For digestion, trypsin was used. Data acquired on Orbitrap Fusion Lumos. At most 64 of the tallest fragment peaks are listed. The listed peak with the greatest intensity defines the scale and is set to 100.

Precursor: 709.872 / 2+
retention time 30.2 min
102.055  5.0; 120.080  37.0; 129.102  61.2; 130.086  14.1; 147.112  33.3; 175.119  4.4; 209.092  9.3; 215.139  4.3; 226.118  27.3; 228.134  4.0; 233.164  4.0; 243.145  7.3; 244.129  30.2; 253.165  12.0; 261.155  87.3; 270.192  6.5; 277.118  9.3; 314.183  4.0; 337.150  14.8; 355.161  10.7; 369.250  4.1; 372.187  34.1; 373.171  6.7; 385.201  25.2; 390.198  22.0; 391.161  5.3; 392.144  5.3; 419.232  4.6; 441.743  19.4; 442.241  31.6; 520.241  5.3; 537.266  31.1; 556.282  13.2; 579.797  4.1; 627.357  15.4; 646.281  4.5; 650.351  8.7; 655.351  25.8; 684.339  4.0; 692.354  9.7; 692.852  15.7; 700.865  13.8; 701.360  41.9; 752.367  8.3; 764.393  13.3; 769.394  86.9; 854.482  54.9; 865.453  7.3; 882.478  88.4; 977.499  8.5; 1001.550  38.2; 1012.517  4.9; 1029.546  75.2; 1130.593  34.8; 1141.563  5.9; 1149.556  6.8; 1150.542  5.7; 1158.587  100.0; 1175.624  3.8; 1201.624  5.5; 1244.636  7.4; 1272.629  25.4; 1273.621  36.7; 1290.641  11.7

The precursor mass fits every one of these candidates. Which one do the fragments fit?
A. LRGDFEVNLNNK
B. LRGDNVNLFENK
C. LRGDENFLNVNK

The answer is B. b and y ions matched: 9 for A, 20 for B and 9 for C.

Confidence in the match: 99%
Assigned peaks: immonium E = 102.06, immonium F = 120.08, y_1-H2O+ = 129.10, y_1-NH3+ = 130.09, y_1+ = 147.11, int(NL) = 228.13, y_2-H2O+ = 243.15, y_2-NH3+ = 244.13, b_2-NH3+ = 253.17, y_2+ = 261.16, b_2+ = 270.19, int(FE) = 277.12, y_3-H2O+ = 372.19, y_3-NH3+ = 373.17, b_7++ = 385.20, y_3+ = 390.20, int(FEN) = 391.16, b_8++ = 441.74, b_4+ = 442.24, y_4-NH3+ = 520.24, y_4+ = 537.27, b_5+ = 556.28, b_10++ = 579.80, a_6+ = 627.36, y_5+ = 650.35, b_6+ = 655.35, precursor-H2O++ = 700.87, precursor-NH3++ = 701.36, b_7-NH3+ = 752.37, y_6+ = 764.39, b_7+ = 769.39, a_8+ = 854.48, b_8-NH3+ = 865.45, b_8+ = 882.48, y_8+ = 977.50, a_9+ = 1001.55, b_9-NH3+ = 1012.52, b_9+ = 1029.55, a_10+ = 1130.59, b_10-NH3+ = 1141.56, y_10+ = 1149.56, b_10+ = 1158.59, a_11+ = 1244.64, b_11+ = 1272.63